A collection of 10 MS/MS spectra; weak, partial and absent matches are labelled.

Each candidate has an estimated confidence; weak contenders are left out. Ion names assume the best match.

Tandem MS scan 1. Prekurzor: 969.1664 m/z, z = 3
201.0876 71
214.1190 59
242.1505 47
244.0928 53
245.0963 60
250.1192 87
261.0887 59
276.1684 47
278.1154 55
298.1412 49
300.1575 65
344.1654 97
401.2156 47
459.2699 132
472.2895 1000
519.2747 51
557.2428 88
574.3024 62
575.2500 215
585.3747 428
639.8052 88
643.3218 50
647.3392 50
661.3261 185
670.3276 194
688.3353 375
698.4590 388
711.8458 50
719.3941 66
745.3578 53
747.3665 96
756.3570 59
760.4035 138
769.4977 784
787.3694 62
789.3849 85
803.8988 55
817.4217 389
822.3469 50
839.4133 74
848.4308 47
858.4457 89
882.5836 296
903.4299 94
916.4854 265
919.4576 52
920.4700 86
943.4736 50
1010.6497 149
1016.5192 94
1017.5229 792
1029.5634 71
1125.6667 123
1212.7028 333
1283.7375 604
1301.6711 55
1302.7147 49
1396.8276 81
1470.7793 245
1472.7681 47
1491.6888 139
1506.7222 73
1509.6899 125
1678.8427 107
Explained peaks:
  276.1684 y2 +TR
  472.2895 y4 +PV
  585.3747 y5 +L
  698.4590 y6 +L
  769.4977 y7 +A
  882.5836 y8 +L
  1010.6497 y9 +Q
  1125.6667 y10 +D
  1212.7028 y11 +S
  1283.7375 y12 +A
  1396.8276 y13 +I
  575.2500 b6
  688.3353 b7 +I
  745.3578 b8 +G
  858.4457 b9 +L
  1509.6899 b15
  557.2428 b6-H2O
  670.3276 b7-H2O
  242.1505 internal QL
  244.0928 internal EN
  245.0963 internal PM(+15.99)
  344.1654 internal PM(+15.99)V
Proposed sequence: SGSPM(+15.99)VIGLGM(+15.99)GENFIASDQLALLPVTR (0.99)
Precursor error: +1.7 ppm
Bonds covered: 15 of 27

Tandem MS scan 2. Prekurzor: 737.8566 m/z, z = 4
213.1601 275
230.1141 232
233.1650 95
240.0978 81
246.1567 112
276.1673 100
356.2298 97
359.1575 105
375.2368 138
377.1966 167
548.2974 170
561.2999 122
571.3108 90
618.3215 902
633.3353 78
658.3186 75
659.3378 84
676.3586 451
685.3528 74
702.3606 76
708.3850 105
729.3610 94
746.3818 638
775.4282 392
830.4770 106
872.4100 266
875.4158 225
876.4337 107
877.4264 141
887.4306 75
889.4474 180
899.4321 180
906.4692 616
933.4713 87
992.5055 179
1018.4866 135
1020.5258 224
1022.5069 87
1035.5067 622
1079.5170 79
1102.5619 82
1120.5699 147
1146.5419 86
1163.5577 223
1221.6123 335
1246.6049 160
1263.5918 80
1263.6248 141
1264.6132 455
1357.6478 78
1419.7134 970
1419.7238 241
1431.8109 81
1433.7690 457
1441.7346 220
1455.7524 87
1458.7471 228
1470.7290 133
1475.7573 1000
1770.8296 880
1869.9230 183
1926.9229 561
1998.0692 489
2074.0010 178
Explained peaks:
  276.1673 y2 +TR
  375.2368 y3 +V
  561.2999 y5 +GE
  618.3215 y6 +G
  746.3818 y7 +Q
  875.4158 y8 +E
  1022.5069 y9 +F
  1079.5170 y10 +G
  872.4100 b7
  1357.6478 b11
  1470.7290 b12 +I
  1770.8296 b16
  1869.9230 b17 +V
  1926.9229 b18 +G
  2074.0010 b19 +F
  729.3610 y7-NH3
  359.1575 internal DKD
Proposed sequence: EDRLDKDPPQYIGGADVGFEQGGEVTR (0.90)
Precursor error: +0.8 ppm
Bonds covered: 12 of 26

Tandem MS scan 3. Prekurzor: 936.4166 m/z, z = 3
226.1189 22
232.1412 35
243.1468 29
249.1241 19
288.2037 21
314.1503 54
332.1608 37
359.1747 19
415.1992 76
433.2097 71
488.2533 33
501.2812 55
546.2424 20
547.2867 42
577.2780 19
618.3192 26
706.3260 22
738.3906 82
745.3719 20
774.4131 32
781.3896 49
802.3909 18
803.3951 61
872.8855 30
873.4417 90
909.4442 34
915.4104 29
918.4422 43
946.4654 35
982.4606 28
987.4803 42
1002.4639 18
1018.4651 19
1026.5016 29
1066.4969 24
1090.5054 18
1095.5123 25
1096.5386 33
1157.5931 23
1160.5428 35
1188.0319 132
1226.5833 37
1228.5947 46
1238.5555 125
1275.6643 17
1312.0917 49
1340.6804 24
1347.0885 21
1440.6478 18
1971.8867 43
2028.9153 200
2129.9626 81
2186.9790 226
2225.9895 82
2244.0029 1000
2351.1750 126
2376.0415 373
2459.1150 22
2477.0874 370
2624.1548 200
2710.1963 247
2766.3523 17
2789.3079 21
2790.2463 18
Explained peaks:
  577.2780 y4
  706.3260 y5 +E
  872.8855 y13²⁺
  1971.8867 y16 +GGI
  2028.9153 y17 +G
  2129.9626 y18 +T
  2186.9790 y19 +G
  2244.0029 y20 +G
  1188.0319 y21²⁺ +M
  1238.5555 y22²⁺ +T
  1312.0917 y23²⁺ +F
  2710.1963 y24 +S
  332.1608 b3 +PSF
  433.2097 b4 +T
  2225.9895 y20-H2O
  1347.0885 y24-NH3²⁺
  314.1503 b3-H2O
  415.1992 b4-H2O
  546.2424 b5-H2O
  249.1241 internal FT
Proposed sequence: PSFTMGGTGGGIAYNREEFEEIC(+57.02)ER (0.90)
Precursor error: -1.7 ppm
Bonds covered: 12 of 24

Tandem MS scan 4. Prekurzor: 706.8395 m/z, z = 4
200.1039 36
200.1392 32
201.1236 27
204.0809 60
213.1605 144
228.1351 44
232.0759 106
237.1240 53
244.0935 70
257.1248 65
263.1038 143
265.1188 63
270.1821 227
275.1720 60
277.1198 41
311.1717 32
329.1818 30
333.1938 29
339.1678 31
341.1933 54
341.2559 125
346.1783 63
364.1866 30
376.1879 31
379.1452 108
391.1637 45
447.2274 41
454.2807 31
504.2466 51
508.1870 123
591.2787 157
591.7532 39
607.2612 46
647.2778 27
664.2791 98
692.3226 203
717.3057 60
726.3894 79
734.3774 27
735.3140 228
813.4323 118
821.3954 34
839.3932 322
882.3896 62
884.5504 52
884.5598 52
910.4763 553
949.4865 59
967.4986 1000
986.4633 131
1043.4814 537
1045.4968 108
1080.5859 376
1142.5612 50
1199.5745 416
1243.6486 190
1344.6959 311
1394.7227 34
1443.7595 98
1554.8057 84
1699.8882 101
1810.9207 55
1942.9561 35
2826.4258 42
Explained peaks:
  341.1933 y3 +GHK
  454.2807 y4 +I
  726.3894 y7 +GSQ
  813.4323 y8 +S
  910.4763 y9 +P
  967.4986 y10 +G
  1080.5859 y11 +L
  1243.6486 y12 +Y
  1344.6959 y13 +T
  1443.7595 y14 +V
  1699.8882 y17 +GAQ
  1942.9561 y19 +DQ
  232.0759 b2 +C(+57.02)A
  379.1452 b3 +F
  508.1870 b4 +E
  607.2612 b5 +V
  664.2791 b6 +G
  735.3140 b7 +A
  882.3896 b8 +F
  447.2274 y9-NH3²⁺
  949.4865 y10-H2O
  1554.8057 y15-NH3
  1810.9207 y18-NH3
  717.3057 b7-H2O
  204.0809 a2
  200.1039 internal AQ
  200.1392 internal QV-CO
  201.1236 internal VT
  228.1351 internal QV
  237.1240 internal TY-CO
  244.0935 internal DQ
  257.1248 internal QGA
  263.1038 internal FD
  265.1188 internal TY
  277.1198 internal FE
  311.1717 internal QVT-H2O
  329.1818 internal QVT
  346.1783 internal VTY-H2O
  364.1866 internal VTY
  376.1879 internal FEV
  391.1637 internal FDQ
Proposed sequence: C(+57.02)AFEVGAFDQGAQVTYLGPSGSQIGHK (0.99)
Precursor error: +0.1 ppm
Bonds covered: 18 of 26

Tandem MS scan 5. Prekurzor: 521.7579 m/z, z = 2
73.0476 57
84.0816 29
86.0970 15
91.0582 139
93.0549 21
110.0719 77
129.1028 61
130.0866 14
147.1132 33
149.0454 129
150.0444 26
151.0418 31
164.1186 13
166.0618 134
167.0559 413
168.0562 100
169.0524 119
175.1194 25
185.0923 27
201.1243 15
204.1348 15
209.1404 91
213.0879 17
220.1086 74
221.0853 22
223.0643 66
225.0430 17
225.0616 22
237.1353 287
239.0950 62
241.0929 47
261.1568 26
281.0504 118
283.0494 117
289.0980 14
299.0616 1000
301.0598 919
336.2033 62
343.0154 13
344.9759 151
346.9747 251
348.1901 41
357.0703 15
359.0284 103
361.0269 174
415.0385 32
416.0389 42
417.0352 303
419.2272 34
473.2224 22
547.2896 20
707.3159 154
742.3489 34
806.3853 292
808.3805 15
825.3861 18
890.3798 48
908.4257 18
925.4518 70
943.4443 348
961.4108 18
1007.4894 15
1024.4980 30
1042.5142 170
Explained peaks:
  147.1132 y1 +K
  204.1348 y2 +G
  261.1568 y3 +G
  348.1901 y4 +S
  419.2272 y5 +A
  547.2896 y6 +Q
  707.3159 y7 +C(+57.02)
  806.3853 y8 +V
  943.4443 y9 +H
  237.1353 b2 +VH
  336.2033 b3 +V
  129.1028 y1-H2O
  130.0866 y1-NH3
  209.1404 a2
  1042.5142 precursor
  84.0816 K-NH3 immonium
  110.0719 H immonium
Proposed sequence: VHVC(+57.02)QASGGK (0.90); VHVC(+57.02)QAGSGK (0.05)
Another sequence also explains some of the peaks.
Precursor error: -1.3 ppm
Bonds covered: 9 of 9

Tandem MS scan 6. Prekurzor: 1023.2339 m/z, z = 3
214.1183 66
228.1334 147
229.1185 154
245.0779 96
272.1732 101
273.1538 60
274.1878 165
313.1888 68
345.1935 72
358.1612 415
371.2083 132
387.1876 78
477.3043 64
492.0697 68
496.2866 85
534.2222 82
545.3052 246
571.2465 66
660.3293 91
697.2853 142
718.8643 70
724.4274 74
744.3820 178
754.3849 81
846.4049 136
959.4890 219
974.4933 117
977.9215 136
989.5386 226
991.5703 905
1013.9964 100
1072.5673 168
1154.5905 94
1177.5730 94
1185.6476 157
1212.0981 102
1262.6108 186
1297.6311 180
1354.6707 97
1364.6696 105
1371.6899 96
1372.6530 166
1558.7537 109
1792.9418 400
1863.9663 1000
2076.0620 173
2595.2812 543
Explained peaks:
  274.1878 y2 +VR
  991.5703 y9
  496.2866 y9²⁺
  1185.6476 y21²⁺
  989.5386 b18²⁺
Proposed sequence: VVSNAINRVM(+15.99)LARHIDATVADFLSALVR (0.60); another sequence or form (0.40)

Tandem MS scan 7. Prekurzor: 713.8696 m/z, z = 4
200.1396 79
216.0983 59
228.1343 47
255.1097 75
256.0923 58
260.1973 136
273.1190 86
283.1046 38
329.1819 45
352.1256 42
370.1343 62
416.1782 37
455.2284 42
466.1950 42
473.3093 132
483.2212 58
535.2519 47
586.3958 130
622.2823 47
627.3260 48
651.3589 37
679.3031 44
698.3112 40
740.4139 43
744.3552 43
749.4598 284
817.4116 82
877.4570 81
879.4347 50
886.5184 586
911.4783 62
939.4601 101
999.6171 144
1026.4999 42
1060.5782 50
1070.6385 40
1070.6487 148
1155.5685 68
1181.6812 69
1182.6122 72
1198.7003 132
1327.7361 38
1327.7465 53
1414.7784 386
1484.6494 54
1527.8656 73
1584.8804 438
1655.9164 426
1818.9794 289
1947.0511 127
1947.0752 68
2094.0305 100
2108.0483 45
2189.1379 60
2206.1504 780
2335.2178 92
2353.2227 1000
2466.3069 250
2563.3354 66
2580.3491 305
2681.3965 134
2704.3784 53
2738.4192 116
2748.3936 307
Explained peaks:
  260.1973 y2 +IK
  473.3093 y5 +GGV
  586.3958 y6 +I
  749.4598 y7 +Y
  886.5184 y8 +H
  1070.6385 y10 +AL
  1198.7003 y11 +Q
  1327.7361 y12 +E
  1414.7784 y13 +S
  1527.8656 y14 +L
  1584.8804 y15 +G
  1655.9164 y16 +A
  1818.9794 y17 +Y
  1947.0752 y18 +K
  2206.1504 y21 +SGD
  2353.2227 y22 +F
  2466.3069 y23 +L
  2580.3491 y24 +N
  2681.3965 y25 +T
  2738.4192 y26 +G
  273.1190 b3 +NGT
  1181.6812 y11-NH3
  2189.1379 y21-NH3
  2335.2178 y22-H2O
  2563.3354 y24-NH3
  255.1097 b3-H2O
  256.0923 b3-NH3
  370.1343 b4-NH3
  483.2212 b5-NH3
  200.1396 internal NL-CO
  216.0983 internal TN
  228.1343 internal NL
  329.1819 internal TNL
  416.1782 internal SEQA
Proposed sequence: NGTNLFSGDKYAGLSEQALHYIGGVIK (0.99)
Precursor error: -0.4 ppm
Bonds covered: 20 of 26

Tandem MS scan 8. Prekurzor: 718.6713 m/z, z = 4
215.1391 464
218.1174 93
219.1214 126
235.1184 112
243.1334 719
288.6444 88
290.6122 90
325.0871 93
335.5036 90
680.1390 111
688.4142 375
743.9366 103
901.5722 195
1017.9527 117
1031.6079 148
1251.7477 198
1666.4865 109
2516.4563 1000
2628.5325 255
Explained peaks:
  688.4142 y6
  1031.6079 y9 +MVI
  2516.4563 y22
  243.1334 b2 +IE
  215.1391 a2
  235.1184 internal PH
Proposed sequence: IEIPVLPLRDVVVYPHMVIPLFVGR (0.60); another sequence or form (0.40)

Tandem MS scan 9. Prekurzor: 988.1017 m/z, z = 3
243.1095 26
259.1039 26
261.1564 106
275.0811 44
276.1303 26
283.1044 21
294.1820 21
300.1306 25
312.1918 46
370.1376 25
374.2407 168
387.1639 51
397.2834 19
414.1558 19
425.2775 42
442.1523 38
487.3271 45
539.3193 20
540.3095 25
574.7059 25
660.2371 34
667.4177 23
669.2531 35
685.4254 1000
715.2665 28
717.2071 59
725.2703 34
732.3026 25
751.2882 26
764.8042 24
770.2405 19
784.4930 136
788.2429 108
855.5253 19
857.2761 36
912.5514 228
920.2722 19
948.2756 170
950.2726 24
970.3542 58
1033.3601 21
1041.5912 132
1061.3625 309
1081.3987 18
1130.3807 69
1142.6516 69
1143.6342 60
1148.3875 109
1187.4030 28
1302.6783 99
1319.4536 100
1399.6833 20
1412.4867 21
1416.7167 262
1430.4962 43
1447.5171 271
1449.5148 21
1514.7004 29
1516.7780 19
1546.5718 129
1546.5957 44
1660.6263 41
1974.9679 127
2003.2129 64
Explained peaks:
  261.1564 y2 +NK
  374.2407 y3 +L
  487.3271 y4 +I
  685.4254 y6 +PT
  784.4930 y7 +V
  855.5253 y8 +A
  912.5514 y9 +G
  1041.5912 y10 +E
  1142.6516 y11 +T
  1302.6783 y12 +C(+57.02)
  1416.7167 y13 +N
  442.1523 b4
  717.2071 b6 +C(+57.02)D
  788.2429 b7 +A
  948.2756 b8 +C(+57.02)
  1061.3625 b9 +I
  1148.3875 b10 +S
  574.7059 b10²⁺
  1319.4536 b12 +GN
  660.2371 b12²⁺
  1447.5171 b13 +Q
  1546.5718 b14 +V
  1660.6263 b15 +N
  667.4177 y6-H2O
  1399.6833 y13-NH3
  770.2405 b7-H2O
  1130.3807 b10-H2O
  1187.4030 b11-H2O
  1430.4962 b13-NH3
  715.2665 b13-H2O²⁺
  764.8042 b14-H2O²⁺
  1081.3987 b20-NH3²⁺
  414.1558 a4
  1033.3601 a9
  243.1095 internal NQ
  259.1039 internal SGN
  275.0811 internal NC(+57.02)
  294.1820 internal PTI-H2O
  300.1306 internal GNQ
  312.1918 internal PTI
  387.1639 internal SGNQ
  425.2775 internal PTIL
  539.3193 internal PTILN
Proposed sequence: SC(+57.02)GHC(+57.02)DAC(+57.02)ISGNQVNC(+57.02)TEGAVPTILNK (0.99)
Precursor error: -0.2 ppm
Bonds covered: 19 of 26

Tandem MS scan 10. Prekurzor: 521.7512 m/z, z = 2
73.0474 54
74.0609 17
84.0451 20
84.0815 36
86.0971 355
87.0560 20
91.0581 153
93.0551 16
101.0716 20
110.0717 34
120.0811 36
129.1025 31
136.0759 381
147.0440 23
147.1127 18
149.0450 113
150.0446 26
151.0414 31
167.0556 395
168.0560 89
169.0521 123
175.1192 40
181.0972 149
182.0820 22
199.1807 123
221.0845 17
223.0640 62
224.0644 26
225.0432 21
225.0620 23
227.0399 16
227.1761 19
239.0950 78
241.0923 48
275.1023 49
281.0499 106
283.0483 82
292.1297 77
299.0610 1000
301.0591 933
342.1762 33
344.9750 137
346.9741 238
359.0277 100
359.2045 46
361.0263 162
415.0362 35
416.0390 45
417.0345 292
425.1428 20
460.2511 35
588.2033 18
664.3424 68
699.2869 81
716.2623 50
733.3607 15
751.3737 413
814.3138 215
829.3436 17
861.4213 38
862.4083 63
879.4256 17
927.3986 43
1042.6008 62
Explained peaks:
  175.1192 y1 +R
  359.2045 y3 +PS
  460.2511 y4 +T
  664.3424 y6 +GF
  751.3737 y7 +S
  879.4256 y8 +Q
  292.1297 b2 +YQ
  342.1762 y3-NH3
  733.3607 y7-H2O
  861.4213 y8-H2O
  862.4083 y8-NH3
  275.1023 b2-NH3
  74.0609 T immonium
  84.0451 Q-NH3 immonium
  101.0716 Q immonium
  120.0811 F immonium
  136.0759 Y immonium
Proposed sequence: YQSGFTPSR (0.99)
Precursor error: -0.1 ppm
Bonds covered: 6 of 8

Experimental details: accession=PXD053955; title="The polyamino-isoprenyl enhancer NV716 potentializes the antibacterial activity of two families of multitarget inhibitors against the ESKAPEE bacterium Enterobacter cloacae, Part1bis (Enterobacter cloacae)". Species of origin: Enterobacter cloacae. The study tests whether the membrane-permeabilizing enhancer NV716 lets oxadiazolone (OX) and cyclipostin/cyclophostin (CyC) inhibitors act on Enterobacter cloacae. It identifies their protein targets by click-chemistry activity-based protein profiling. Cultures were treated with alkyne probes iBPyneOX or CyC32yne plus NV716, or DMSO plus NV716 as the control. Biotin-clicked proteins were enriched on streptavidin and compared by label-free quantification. Cells treated overnight with probe plus NV716 were bead-lysed, clicked to desthiobiotin-PEG3-azide and enriched on streptavidin. Proteins ran briefly into a NuPAGE gel and were trypsin digested. LC-MS/MS ran on a Q Exactive Plus with HCD, label-free quantification. The digest was prepared with trypsin. MS instrument: Q Exactive Plus. Fragment m/z values are singly charged equivalents where a charge could be assigned, and as recorded otherwise.